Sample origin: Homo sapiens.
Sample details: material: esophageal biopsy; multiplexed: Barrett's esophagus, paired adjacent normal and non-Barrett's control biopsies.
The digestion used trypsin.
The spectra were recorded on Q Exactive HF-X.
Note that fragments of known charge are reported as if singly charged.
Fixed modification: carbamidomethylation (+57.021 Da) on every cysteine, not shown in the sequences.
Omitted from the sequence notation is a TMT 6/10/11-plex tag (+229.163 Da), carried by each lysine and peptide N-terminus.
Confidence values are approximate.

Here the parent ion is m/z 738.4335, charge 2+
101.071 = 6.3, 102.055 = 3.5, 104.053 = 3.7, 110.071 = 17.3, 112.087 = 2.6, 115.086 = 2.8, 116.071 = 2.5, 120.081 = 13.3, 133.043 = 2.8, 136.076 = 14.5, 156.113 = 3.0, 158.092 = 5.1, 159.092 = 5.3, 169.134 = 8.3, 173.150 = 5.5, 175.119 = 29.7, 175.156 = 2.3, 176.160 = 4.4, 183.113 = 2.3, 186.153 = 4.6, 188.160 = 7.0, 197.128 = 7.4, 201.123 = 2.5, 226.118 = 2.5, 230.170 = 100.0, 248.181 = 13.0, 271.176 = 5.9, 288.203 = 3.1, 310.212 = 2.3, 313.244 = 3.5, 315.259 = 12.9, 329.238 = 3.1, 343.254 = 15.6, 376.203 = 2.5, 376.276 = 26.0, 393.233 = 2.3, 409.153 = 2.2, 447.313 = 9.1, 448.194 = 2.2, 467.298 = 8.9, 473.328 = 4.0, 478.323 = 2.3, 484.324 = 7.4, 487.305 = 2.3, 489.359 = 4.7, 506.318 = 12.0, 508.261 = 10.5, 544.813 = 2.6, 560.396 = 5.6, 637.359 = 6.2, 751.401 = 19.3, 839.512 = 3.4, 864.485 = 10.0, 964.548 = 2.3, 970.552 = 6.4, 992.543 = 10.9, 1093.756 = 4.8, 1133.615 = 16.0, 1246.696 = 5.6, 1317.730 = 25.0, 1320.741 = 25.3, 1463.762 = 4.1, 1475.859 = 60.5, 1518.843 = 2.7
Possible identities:
- LYMNLQPVLR (confidence 99%)
Theoretical neutral mass: 1474.8533 Da | Precursor mass error: -0.6 ppm | Matched intensity: 59% | Protein: FERM domain-containing protein 6 (FRMD6, Q96NE9) | Location: 323-332 | Precursor neutral mass: 1474.852 Da | Residues the ladder does not order: P7-V8
Interpreted peaks: 101.071 (immonium Q); 104.053 (immonium M); 112.087 (immonium R-NH3); 136.076 (immonium Y); 158.092 (y1-NH3); 175.119 (y1); 230.170 (cleaved tag); 271.176 (y2-NH3); 288.203 (y2); 310.212 (PVL internal); 315.259 (a1); 343.254 (b1); 409.153 (YMN internal); 467.298 (y4-NH3); 478.323 (a2); 484.324 (y4); 506.318 (b2); 637.359 (b3); 751.401 (b4); 839.512 (y7); 864.485 (b5); 964.548 (a6); 970.552 (y8); 992.543 (b6); 1133.615 (y9); 1475.859 (parent)